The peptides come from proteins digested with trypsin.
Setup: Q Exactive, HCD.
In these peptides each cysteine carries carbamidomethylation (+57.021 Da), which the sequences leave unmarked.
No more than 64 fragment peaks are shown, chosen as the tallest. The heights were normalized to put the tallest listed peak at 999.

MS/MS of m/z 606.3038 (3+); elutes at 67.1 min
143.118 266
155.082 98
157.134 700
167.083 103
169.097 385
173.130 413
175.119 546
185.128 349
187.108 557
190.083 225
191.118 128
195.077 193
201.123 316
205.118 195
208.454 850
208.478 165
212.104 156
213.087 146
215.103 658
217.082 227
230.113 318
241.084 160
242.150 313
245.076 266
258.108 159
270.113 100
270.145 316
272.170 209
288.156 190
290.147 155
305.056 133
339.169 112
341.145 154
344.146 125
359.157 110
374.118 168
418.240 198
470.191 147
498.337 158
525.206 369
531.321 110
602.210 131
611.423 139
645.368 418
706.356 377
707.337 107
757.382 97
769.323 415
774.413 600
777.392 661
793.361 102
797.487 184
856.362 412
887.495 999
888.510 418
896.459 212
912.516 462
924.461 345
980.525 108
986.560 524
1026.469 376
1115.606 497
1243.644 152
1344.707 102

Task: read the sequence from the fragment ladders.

The precursor ion (m/z 606.3038, charge 3+) has a neutral mass of 1815.890 Da.

y ladder as read from the C-terminus, with water plus a proton (19.018) as the base:
y1 175.119: +156.101 = R
y2 290.147: +115.028 = D
y3 418.240: +128.093 = K
y4 531.321: +113.081 = L/I
y5 645.368: +114.047 = N
y6 774.413: +129.045 = E
y7 887.495: +113.082 = L/I
y8 986.560: +99.065 = V
y9 1115.606: +129.046 = E
y11 1344.707: +229.101 = possibly Q + T
Gap between the last y ion and the whole peptide (MH+): 472.19 = a stretch of undetermined residues

b ladder, read from the N-terminal end, beginning with a proton (1.007):
b2 215.103: +214.096 = possibly D + V
b3 344.146: +129.043 = E

Between the cleavages of b 344.146 and y 1344.707, by the precursor mass: 129.05 = E

So far the sequence reads (214.096 Da)EE(229.101 Da)EVLENLKDR, with masses in place of the unread parts. L is written for L/I.

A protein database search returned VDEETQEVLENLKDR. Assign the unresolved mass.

- VD: calculated 214.095, observed 214.096
- TQ: calculated 229.106, observed 229.101
Calculated mass 1815.885 Da; observed 1815.890 Da.

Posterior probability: 0.99
Ions assigned: {"y_1": 175.119, "y_2": 290.147, "y_3": 418.240, "y_4": 531.321, "y_5": 645.368, "y_6": 774.413, "y_7": 887.495, "y_8": 986.560, "y_9": 1115.606, "y_11": 1344.707, "b_2": 215.103, "b_3": 344.146, "y_6-NH3": 757.382, "b_9-NH3": 1026.469, "a_2": 187.108, "int(ETQ-H2O)": 341.145, "int(ETQ)": 359.157, "int(DEE)": 374.118}